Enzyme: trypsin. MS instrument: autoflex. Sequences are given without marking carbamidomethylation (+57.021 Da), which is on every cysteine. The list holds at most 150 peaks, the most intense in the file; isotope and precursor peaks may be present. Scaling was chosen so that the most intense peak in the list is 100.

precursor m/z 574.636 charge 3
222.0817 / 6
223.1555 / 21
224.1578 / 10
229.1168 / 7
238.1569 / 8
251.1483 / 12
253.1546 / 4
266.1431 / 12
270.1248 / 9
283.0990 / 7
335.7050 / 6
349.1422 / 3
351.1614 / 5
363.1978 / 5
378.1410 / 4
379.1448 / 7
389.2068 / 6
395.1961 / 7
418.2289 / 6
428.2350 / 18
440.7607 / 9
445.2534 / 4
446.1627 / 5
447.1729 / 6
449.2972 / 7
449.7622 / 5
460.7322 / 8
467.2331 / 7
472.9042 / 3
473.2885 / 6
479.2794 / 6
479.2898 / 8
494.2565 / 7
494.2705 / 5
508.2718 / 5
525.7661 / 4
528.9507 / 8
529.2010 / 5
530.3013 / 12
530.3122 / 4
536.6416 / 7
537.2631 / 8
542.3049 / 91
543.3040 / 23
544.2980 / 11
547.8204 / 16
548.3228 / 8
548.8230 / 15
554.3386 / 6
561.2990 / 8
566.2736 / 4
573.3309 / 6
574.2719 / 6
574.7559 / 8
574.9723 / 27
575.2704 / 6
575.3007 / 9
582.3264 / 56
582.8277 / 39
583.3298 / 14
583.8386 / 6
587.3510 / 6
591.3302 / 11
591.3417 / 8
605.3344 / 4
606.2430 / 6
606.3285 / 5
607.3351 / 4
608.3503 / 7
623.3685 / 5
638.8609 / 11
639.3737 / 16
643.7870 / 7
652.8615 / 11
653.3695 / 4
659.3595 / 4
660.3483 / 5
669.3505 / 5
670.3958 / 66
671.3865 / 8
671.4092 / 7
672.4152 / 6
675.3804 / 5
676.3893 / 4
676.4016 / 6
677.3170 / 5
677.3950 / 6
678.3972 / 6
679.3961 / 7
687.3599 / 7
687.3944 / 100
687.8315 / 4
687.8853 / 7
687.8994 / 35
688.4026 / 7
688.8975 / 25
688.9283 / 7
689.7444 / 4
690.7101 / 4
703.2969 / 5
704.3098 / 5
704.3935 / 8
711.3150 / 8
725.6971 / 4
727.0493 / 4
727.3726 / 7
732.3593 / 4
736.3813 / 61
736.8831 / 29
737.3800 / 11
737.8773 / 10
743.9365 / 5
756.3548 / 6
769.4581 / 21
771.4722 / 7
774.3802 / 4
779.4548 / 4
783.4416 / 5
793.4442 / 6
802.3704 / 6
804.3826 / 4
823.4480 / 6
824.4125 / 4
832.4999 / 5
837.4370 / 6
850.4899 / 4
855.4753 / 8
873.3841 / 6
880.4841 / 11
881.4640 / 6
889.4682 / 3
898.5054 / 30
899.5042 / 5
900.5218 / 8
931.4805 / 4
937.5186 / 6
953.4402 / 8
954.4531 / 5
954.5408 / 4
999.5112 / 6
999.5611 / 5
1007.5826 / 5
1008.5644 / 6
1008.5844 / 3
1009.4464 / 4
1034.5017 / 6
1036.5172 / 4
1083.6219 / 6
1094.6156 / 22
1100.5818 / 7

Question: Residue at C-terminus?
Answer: Arginine, i.e. R.

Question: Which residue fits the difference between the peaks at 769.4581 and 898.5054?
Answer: The spacing comes out at 129.0473. That corresponds to glutamate (E), residue mass 129.0426.

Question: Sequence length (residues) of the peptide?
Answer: 15 residues long.

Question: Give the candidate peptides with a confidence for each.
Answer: HIPLS[+79.9663]PVEVKPGNVR
Est. probability: 0.99

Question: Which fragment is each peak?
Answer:
y4+	445.2534
y5+	542.3049
y6+	670.3958
y6++	335.7050
y7+	769.4581
y8+	898.5054
y8++	449.7622
y10+	1094.6156
y10++	547.8204
y13++	736.3813
y14+++	528.9507
b2+	251.1483
b7+	824.4125
b8+	953.4402
y8-H2O+	880.4841
y8-NH3+	881.4640
y8-H2O++	440.7607
y11-H3PO4++	582.3264
y12-H3PO4++	638.8609
y13-H3PO4++	687.3944
y13-H2O++	727.3726
y14-H3PO4++	743.9365
b5-H3PO4+	530.3013
b8-H3PO4+	855.4753
b8-H3PO4++	428.2350
b9-H3PO4+	954.5408
b9-H2O+	1034.5017
a2+	223.1555
int(VE)	229.1168
int(PLS[+79.9663])	378.1410
y5+ 13C	543.3040
y10++ 13C	548.3228
y11-H3PO4++ 13C	582.8277
y11-H3PO4++ 13C2	583.3298
y13-H3PO4++ 13C	687.8994
y13-H3PO4++ 13C2	688.4026
y13++ 13C	736.8831
y13++ 13C2	737.3800
y13++ 13C3	737.8773
y8+ 13C	899.5042